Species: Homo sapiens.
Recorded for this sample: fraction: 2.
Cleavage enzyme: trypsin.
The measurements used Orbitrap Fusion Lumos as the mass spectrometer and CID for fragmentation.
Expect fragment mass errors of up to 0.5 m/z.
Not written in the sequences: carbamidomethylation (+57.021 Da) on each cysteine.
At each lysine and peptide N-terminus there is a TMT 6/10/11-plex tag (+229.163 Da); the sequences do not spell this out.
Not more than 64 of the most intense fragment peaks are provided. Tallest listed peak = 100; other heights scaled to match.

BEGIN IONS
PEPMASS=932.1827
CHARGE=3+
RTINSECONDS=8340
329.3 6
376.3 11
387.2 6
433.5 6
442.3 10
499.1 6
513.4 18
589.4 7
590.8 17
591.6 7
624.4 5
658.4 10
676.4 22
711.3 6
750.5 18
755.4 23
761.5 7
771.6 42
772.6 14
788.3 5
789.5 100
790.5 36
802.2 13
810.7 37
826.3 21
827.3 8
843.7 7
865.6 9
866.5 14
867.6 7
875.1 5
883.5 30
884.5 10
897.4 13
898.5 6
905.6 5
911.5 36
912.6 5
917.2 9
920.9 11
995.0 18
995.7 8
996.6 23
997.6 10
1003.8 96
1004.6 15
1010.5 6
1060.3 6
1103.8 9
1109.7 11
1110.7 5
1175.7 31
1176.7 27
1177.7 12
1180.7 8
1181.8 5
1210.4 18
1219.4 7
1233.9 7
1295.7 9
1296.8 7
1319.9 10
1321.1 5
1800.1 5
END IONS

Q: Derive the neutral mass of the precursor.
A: In daltons, 2793.526, from (m/z − 1.00728) × 3.

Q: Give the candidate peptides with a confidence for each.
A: {"VIFSIPCEPNLDALIQNQHK": 0.99}

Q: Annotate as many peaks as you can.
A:
329.3  b1
376.3  y1
442.3  b2 or y5(2+)
513.4  y2
589.4  b3
590.8  y8(2+)
624.4  y3-NH3
658.4  b4-H2O
676.4  b4
750.5  b11(2+)
755.4  y4
761.5  a5
771.6  b5-H2O
772.6  b5-H2O 13C
789.5  b5
790.5  b5 13C
810.7  y12(2+)
843.7  b13(2+)
875.1  y13(2+)
883.5  y5
884.5  y5 13C
995.0  y15-NH3(2+) or y15-H2O(2+)
996.6  y6
997.6  y6 13C
1003.8  y15(2+)
1060.3  y16(2+)
1103.8  y17(2+)
1109.7  y7
1110.7  y7 13C
1175.7  b8
1176.7  b8 13C
1180.7  y8
1181.8  y8 13C
1210.4  b19(2+)
1233.9  y19(2+)
1295.7  y9
1296.8  y9 13C

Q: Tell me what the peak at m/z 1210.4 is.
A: Ion: b19(2+). m/z: 1210.4. Corresponds to the first 19 residues (VIFSIPCEPNLDALIQNQH), charge 2+.

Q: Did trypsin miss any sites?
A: None were missed.